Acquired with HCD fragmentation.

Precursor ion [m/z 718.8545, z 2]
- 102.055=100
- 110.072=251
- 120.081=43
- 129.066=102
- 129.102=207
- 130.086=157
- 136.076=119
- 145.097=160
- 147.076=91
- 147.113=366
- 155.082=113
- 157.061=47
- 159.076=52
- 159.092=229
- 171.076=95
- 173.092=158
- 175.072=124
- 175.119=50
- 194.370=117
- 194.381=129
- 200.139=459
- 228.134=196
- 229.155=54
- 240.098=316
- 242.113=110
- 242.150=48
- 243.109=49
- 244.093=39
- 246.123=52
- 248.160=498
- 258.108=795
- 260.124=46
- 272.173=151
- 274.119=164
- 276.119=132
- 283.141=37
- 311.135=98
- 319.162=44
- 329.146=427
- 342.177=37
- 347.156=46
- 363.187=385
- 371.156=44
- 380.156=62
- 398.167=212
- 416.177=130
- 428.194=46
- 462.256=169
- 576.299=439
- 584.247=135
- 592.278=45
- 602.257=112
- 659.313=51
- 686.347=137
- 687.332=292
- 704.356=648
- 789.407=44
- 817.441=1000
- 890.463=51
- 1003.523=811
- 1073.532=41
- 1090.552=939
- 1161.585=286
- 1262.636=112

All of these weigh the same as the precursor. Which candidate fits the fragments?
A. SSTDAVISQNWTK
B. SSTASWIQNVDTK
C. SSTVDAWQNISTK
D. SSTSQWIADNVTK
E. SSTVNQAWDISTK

SSTASWIQNVDTK, listed as B.

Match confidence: near certain, 99%
Fragment matches: 147.113 [y1 +K]; 248.160 [y2 +T]; 363.187 [y3 +D]; 462.256 [y4 +V]; 576.299 [y5 +N]; 704.356 [y6 +Q]; 817.441 [y7 +I]; 1003.523 [y8 +W]; 1090.552 [y9 +S]; 1161.585 [y10 +A]; 1262.636 [y11 +T]; 175.072 [b2 +SS]; 276.119 [b3 +T]; 347.156 [b4 +A]; 129.102 [y1-H2O]; 130.086 [y1-NH3]; 686.347 [y6-H2O]; 687.332 [y6-NH3]; 1073.532 [y9-NH3]; 157.061 [b2-H2O]; 258.108 [b3-H2O]; 329.146 [b4-H2O]; 416.177 [b5-H2O]; 602.257 [b6-H2O]; 147.076 [a2]; 319.162 [a4]; 145.097 [internal TA-CO]; 155.082 [internal TA-H2O]; 159.076 [internal AS]; 173.092 [internal TA]; 242.113 [internal STA-H2O]; 242.150 [internal IQ]; 243.109 [internal QN]; 246.123 [internal SW-CO]; 260.124 [internal STA]; 274.119 [internal SW]; 342.177 [internal QNV]; 159.092 [Imm-W]